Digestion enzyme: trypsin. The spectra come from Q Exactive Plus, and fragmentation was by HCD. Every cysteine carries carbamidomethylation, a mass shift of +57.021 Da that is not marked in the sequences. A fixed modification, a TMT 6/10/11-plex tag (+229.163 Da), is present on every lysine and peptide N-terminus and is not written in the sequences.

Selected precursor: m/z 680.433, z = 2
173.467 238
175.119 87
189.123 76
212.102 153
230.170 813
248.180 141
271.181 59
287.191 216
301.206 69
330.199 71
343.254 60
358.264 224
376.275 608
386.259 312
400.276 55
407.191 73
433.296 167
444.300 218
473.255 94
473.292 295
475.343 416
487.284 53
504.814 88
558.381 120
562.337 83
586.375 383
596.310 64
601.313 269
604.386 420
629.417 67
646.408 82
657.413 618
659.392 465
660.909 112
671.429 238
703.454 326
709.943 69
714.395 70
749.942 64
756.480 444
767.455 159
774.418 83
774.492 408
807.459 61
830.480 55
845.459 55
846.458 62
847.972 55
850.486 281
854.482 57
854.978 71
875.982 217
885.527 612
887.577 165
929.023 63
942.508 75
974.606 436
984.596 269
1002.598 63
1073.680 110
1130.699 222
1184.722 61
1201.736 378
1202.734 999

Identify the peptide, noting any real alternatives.
- GVSLAVEVK (confidence 0.99)

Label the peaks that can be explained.
230.17 (cleaved tag), 287.19 (b1), 358.26 (a2), 376.28 (y1), 386.26 (b2), 473.29 (b3), 475.34 (y2), 558.38 (a4), 586.38 (b4), 604.39 (y3), 629.42 (a5), 657.41 (b5), 671.43 (precursor-H2O^2), 703.45 (y4), 756.48 (b6), 774.49 (y5), 885.53 (b7), 887.58 (y6), 974.61 (y7), 984.60 (b8), 1073.68 (y8)

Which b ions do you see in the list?
b1, b2, b3, b4, b5, b6, b7 and b8.